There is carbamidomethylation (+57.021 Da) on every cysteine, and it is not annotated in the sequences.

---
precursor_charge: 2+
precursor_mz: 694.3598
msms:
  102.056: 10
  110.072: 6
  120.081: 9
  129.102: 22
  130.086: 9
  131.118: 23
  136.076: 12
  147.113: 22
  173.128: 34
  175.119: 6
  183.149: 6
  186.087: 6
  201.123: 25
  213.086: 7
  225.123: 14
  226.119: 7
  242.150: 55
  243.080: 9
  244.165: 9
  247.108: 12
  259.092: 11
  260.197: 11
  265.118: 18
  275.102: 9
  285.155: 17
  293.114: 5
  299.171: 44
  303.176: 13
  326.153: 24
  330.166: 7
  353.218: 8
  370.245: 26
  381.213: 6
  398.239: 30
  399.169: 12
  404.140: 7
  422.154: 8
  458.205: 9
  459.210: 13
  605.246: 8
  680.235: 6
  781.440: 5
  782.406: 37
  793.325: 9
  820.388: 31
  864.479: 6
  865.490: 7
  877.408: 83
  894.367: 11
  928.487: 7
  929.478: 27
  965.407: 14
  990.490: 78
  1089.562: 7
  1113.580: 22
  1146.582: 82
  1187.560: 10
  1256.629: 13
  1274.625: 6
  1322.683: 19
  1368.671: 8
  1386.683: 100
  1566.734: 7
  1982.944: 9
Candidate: IQGVIGPCSSLEK
Estimated confidence: near certain, 98%
Modifications: only the fixed ones
Chemical formula: C59H102N16O20S
Calculated monoisotopic mass: 1386.7177 Da
Error: -9.1 ppm
Cleavages seen: 6 of 12
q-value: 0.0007
Measured neutral mass: 1386.705 Da
Stretches of unproven order: I1-Q2, P7-E12
Peak identities: y1 +K 147.113; y7 820.388; y8 +G 877.408; y9 +I 990.490; y10 +V 1089.562; y11 +G 1146.582; b2 +IQ 242.150; b3 +G 299.171; b4 +V 398.239; y1-H2O 129.102; y1-NH3 130.086; y12-H2O 1256.629; b2-NH3 225.123; b4-NH3 381.213; a4 370.245; internal-SL-CO 173.128; internal-QG 186.087; internal-SL 201.123; internal-QGV 285.155; internal-SLE 330.166; imm E 102.056

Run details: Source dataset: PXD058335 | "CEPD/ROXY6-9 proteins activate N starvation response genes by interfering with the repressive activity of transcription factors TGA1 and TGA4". The material is from Arabidopsis thaliana. The proteins had been digested by trypsin. MS/MS acquired on Q Exactive HF. Charge deconvolution was applied to those fragments whose charge was readable.